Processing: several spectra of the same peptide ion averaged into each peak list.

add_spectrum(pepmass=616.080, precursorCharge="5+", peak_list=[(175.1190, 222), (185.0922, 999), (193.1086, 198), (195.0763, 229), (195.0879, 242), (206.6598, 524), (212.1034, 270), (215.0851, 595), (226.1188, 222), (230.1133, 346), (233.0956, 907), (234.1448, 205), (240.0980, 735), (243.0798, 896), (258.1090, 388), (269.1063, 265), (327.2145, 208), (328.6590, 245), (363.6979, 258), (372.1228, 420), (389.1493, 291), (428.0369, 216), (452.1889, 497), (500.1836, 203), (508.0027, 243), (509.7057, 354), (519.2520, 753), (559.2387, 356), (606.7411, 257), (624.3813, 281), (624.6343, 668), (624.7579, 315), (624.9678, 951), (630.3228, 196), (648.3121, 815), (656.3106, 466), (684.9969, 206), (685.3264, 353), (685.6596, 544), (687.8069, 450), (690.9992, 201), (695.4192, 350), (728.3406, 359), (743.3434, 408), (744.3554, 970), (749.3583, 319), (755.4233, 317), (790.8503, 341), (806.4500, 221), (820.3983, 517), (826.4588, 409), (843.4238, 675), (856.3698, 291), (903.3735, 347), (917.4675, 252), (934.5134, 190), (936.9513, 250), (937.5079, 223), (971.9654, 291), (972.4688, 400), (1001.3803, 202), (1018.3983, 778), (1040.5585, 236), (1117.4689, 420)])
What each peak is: {"y5": 519.2520, "y6": 656.3106, "y6++": 328.6590, "y7": 743.3434, "y8": 903.3735, "y8++": 452.1889, "y9": 1018.3983, "y9++": 509.7057, "y10": 1117.4689, "y10++": 559.2387, "y11++": 624.7579, "y17+++": 624.6343, "y18++": 971.9654, "y18+++": 648.3121, "y19+++": 690.9992, "y9-NH3": 1001.3803, "internal-GLR": 327.2145, "internal-MEQ": 389.1493, "y17+++ 13C": 624.9678, "y18++ 13C": 972.4688}
Best match: AQC[Carbamidomethyl]EKEMEQAGLRPSLMVDC[Carbamidomethyl]SHGNSNK 0.90
Modified residues: carbamidomethylation on C3 and carbamidomethylation on C20
Calculated monoisotopic mass: 3075.3631 Da
Share of listed intensity explained: 35%
Cleavages seen: 10 of 26
Taxon: Escherichia coli
Order not fixed by the main ion series: A1-E8, G11-L16, G23-K27

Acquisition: Organism: Escherichia coli. Fragmentation technique: HCD.